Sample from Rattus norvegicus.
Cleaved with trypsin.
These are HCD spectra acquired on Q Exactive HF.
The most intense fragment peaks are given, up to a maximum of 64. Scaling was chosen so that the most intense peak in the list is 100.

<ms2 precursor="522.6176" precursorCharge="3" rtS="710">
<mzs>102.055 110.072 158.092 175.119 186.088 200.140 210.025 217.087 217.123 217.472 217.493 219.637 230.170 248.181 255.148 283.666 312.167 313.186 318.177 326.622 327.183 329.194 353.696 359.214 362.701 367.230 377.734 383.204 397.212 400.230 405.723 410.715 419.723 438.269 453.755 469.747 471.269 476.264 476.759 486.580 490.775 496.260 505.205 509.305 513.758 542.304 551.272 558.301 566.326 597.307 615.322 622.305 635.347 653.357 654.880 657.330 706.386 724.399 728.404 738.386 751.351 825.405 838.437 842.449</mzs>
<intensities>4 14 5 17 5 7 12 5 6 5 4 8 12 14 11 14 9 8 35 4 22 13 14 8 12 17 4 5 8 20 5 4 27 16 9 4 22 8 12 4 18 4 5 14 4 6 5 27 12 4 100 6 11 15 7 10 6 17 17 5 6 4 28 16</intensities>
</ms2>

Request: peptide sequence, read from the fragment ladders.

The precursor sits at m/z 522.6176 with charge 3+, so the neutral mass is 1564.831 Da.

y ladder from the C-terminus, baseline water + proton = 19.018:
y1 175.119: +156.101 = R
y3 329.194: +154.075 = a gap that may be G + P (this step gives no order)
y4 400.230: +71.036 = A
y5 471.269: +71.039 = A
y6 558.301: +87.032 = S
y7 615.322: +57.021 = G
y8 728.404: +113.082 = L/I
y9 842.449: +114.045 = N
Intact peptide (MH+) less the final y ion: 723.39 = a gap, not read here

b series, read from the N-terminus, beginning at a proton (1.007):
b1 367.230: +366.223 = H with the terminal +229.16
b2 438.269: +71.039 = A
b3 509.305: +71.036 = A
b4 566.326: +57.021 = G
b5 653.357: +87.031 = S
b6 724.399: +71.042 = A
b7 838.437: +114.038 = N

Sequence with mass gaps: [TMT6plex]-HAAGSANLGSAA[154.075 Da]R. Any L could be I.

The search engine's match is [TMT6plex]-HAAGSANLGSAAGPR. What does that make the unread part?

154.075: GP, 154.074 by calculation
The whole peptide comes to 1564.827 Da, against 1564.831 measured.

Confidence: very strong
Fragment assignments:
- y1 +R, 175.12
- y3 +GP, 329.19
- y4 +A, 400.23
- y5 +A, 471.27
- y6 +S, 558.30
- y7 +G, 615.32
- y8 +L, 728.40
- y9 +N, 842.45
- b1 +[TMT6plex]-H, 367.23
- b2 +A, 438.27
- b2²⁺, 219.64
- b3 +A, 509.31
- b4 +G, 566.33
- b4²⁺, 283.67
- b5 +S, 653.36
- b5²⁺, 327.18
- b6 +A, 724.40
- b6²⁺, 362.70
- b7 +N, 838.44
- b7²⁺, 419.72
- b8²⁺ +L, 476.26
- y1-NH3, 158.09
- y2-NH3, 255.15
- y3-NH3, 312.17
- y4-NH3, 383.20
- y7-H2O, 597.31
- b5-H2O, 635.35
- b5-H2O²⁺, 318.18
- b6-H2O, 706.39
- b6-H2O²⁺, 353.70
- b7-H2O²⁺, 410.72
- b9-NH3²⁺, 496.26
- int. AN, 186.09
- Imm-H, 110.07
- tag ion, 230.17